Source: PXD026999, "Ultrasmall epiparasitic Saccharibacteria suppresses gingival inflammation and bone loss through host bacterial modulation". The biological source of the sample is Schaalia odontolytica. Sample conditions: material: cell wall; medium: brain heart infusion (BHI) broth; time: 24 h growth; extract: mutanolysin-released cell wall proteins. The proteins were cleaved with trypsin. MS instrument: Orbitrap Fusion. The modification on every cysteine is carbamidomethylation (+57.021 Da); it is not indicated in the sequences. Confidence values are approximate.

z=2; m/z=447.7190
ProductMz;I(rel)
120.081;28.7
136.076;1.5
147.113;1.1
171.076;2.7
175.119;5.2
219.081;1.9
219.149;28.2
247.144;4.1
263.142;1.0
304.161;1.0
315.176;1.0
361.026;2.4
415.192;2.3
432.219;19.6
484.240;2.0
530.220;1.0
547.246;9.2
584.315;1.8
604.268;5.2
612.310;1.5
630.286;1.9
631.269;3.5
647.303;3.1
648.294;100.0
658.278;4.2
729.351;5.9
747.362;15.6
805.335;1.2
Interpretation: FVTDQER (99%)
Modifications: none
Molecular formula: C38H59N11O14
Calculated mass: 893.4243 Da
Precursor mass error: -0.9 ppm
Explained intensity: 88%
Backbone bonds with an ion: 6 of 6
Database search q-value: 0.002
Annotated peaks:
mz,ion
120.081,Imm-F
175.119,y1
219.149,a2
247.144,b2
304.161,y2
415.192,y3-NH3
432.219,y3
530.220,y4-NH3
547.246,y4
630.286,y5-H2O
631.269,y5-NH3
648.294,y5
729.351,y6-H2O
747.362,y6